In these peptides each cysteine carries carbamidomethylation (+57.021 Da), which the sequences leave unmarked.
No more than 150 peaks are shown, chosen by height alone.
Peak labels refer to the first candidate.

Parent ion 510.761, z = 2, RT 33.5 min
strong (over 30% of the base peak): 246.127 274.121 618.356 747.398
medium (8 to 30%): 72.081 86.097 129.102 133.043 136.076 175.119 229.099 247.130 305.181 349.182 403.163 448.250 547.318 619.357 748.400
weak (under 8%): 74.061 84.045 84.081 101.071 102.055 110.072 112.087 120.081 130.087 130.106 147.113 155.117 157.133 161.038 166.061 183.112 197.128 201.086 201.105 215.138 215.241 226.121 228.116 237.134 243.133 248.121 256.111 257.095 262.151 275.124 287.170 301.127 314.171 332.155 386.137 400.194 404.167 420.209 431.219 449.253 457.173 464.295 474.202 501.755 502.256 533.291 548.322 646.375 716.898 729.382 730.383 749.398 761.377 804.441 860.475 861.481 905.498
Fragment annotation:
175.119,y1
262.151,y2
349.182,y3
448.250,y4
547.318,y5
618.356,y6
747.398,y7
860.475,y8
274.121,b2
403.163,b3
474.202,b4
332.155,y3-NH3
431.219,y4-NH3
729.382,y7-H2O
256.111,b2-H2O
133.043,a1
246.127,a2
501.755,prec-H2O²⁺
201.086,internal-EA
215.138,internal-LE-CO
243.133,internal-LE
314.171,internal-LEA
72.081,imm. V
84.045,imm. E-H2O
86.097,imm. L/I
102.055,imm. E
112.087,imm. R-NH3
247.130,a2 13C
275.124,b2 13C
404.167,b3 13C
449.253,y4 13C
502.256,prec-H2O²⁺ 13C
548.322,y5 13C
619.357,y6 13C
730.383,y7-H2O 13C
748.400,y7 13C
749.398,y7 13C2
861.481,y8 13C
Leading candidate: CLEAVVSSR
Confidence: 99%
Mods: only the fixed ones
Formula: C41H73N13O15S
Order not shown by the fragments: none
Looks chimeric with: VKVHYTGTLLDGTK/3 at m/z 511.29, with y1 147.113, y3 305.181, y4 420.209, b4 464.295, y5 533.291, y6 646.375, y8 804.441, y9 905.498

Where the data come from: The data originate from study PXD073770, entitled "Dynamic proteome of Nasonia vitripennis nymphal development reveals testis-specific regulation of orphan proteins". Organism: Nasonia vitripennis. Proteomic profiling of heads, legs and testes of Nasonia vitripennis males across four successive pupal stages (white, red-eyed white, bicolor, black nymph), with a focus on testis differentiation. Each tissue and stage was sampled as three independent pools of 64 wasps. The protease here was trypsin. The instrument in this experiment was Q Exactive HF.